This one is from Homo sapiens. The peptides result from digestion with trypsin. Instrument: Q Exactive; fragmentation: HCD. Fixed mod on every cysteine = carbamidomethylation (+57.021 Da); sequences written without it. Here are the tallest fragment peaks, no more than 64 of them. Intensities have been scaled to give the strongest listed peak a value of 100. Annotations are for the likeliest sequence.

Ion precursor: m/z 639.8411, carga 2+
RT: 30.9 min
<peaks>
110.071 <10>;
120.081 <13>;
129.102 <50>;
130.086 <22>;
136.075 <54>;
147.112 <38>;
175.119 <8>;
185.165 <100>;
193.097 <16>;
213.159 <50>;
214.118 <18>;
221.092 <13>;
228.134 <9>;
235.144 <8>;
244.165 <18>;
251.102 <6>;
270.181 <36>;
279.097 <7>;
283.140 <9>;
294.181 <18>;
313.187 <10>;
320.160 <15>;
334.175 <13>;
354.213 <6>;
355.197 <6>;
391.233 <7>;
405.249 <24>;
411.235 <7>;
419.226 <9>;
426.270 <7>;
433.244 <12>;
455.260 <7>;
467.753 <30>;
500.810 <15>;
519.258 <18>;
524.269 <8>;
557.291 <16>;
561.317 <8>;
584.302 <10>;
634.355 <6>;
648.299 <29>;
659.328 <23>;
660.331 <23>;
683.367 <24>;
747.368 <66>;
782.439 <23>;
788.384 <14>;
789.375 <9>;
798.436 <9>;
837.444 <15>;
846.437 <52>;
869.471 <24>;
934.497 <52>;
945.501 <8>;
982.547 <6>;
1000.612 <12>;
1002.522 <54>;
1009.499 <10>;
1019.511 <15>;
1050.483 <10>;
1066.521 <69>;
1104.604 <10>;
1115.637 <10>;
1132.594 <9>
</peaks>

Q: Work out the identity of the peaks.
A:
147.11 → y1+ +K
244.17 → y2+ +P
519.26 → y4+ +M[+15.9949]Q
648.30 → y5+ +E
747.37 → y6+ +V
846.44 → y7+ +V
1009.50 → y8+ +Y
1066.52 → y9+ +G
213.16 → b2+ +VL
270.18 → b3+ +G
433.24 → b4+ +Y
129.10 → y1-H2O+
130.09 → y1-NH3+
354.21 → y3-H2O+
355.20 → y3-NH3+
455.26 → y4-CH4SO+
584.30 → y5-CH4SO+
683.37 → y6-CH4SO+
782.44 → y7-CH4SO+
945.50 → y8-CH4SO+
1002.52 → y9-CH4SO+
185.17 → a2+
405.25 → a4+
193.10 → internal GY-CO
221.09 → internal GY
320.16 → internal GYV
334.18 → internal LGY
419.23 → internal GYVV
136.08 → imm Y

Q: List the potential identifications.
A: VLGYVVEM[+15.9949]QPK (near certain)

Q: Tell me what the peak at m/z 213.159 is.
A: That peak, m/z 213.159, is b2+: the first 2 residues (VL), charge 1+.

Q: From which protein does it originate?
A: Titin (TTN, Q8WZ42), residues 25171 to 25181.